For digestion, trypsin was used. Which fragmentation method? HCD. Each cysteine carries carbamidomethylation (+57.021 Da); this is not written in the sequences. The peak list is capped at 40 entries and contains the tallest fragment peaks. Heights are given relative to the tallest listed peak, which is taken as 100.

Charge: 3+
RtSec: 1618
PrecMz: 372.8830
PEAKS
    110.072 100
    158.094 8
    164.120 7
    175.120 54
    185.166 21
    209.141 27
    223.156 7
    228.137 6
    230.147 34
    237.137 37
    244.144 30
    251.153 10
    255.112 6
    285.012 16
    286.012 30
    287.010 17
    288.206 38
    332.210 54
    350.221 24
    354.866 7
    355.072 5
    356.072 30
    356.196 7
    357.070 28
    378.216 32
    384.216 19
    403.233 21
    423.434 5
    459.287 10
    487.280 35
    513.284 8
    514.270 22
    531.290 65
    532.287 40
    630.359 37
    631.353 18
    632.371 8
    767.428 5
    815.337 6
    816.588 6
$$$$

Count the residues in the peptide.
Number of residues: 9.

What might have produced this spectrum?
1. HVLHVQLN[Deamidated]R: secure

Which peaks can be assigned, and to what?
imm. H at 110.072 | y1-NH3 at 158.094 | y1 at 175.120 | a2 at 209.141 | internal-LH-CO at 223.156 | internal-VQ at 228.137 | b2 at 237.137 | b4++ at 244.144 | internal-LH at 251.153 | b3-H2O at 332.210 | b3 at 350.221 | y6++ at 384.216 | y3 at 403.233 | a4 at 459.287 | b4 at 487.280 | y4-H2O at 513.284 | y4-NH3 at 514.270 | y4 at 531.290 | y5 at 630.359 | y6 at 767.428

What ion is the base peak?
Ion: imm. H. m/z: 110.072. Corresponds to the immonium ion of histidine.

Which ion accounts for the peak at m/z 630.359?
m/z: 630.359 | Ion: y5 | Description: the last 5 residues (VQLNR), charge 1+